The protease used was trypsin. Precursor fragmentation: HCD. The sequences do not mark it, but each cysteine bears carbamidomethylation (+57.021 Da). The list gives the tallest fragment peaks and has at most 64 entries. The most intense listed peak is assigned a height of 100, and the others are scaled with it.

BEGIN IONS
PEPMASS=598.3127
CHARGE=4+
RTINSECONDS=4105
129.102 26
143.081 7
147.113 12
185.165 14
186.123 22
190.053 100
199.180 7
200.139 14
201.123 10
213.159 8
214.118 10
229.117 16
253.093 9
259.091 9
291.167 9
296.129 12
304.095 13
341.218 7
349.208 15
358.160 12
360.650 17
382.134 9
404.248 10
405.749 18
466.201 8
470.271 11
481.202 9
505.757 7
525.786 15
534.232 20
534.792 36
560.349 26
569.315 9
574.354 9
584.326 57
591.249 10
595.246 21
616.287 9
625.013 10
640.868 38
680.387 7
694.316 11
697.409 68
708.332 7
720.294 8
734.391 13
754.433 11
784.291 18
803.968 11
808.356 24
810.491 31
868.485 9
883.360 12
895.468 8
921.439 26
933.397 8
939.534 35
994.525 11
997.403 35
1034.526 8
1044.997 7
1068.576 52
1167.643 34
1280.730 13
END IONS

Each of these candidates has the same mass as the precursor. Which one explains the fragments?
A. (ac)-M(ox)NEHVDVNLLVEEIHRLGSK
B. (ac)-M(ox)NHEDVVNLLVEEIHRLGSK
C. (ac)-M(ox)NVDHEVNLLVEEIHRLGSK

(ac)-M(ox)NVDHEVNLLVEEIHRLGSK, listed as C. The number of matched b and y ions is 24 for A, 24 for B and 27 for C.

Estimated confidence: very strong, 99%
Annotated peaks: 129.102 [y1-H2O]; 147.113 [y1]; 185.165 [int. LV-CO]; 186.123 [int. NV-CO]; 190.053 [b1]; 201.123 [int. EV-CO]; 213.159 [int. LV]; 214.118 [int. NV]; 229.117 [int. EV]; 253.093 [int. DH]; 259.091 [int. EE]; 291.167 [y3]; 304.095 [b2]; 341.218 [int. NLL]; 349.208 [y6^2]; 358.160 [int. VEE]; 382.134 [int. DHE]; 404.248 [y4]; 405.749 [y7^2]; 466.201 [int. NVDH]; 470.271 [y8^2]; 481.202 [int. VDHE]; 525.786 [y9-H2O^2]; 534.792 [y9^2]; 560.349 [y5]; 584.326 [y10^2]; 591.249 [b5-CH4SO]; 625.013 [y16^3]; 640.868 [y11^2]; 680.387 [y6-NH3]; 697.409 [y6]; 720.294 [b6-CH4SO]; 734.391 [y19^3]; 754.433 [y13^2]; 784.291 [b6]; 803.968 [y14^2]; 810.491 [y7]; 868.485 [y15^2]; 883.360 [b7]; 933.397 [b8-CH4SO]; 939.534 [y8]; 994.525 [y17^2]; 997.403 [b8]; 1068.576 [y9]; 1167.643 [y10]; 1280.730 [y11]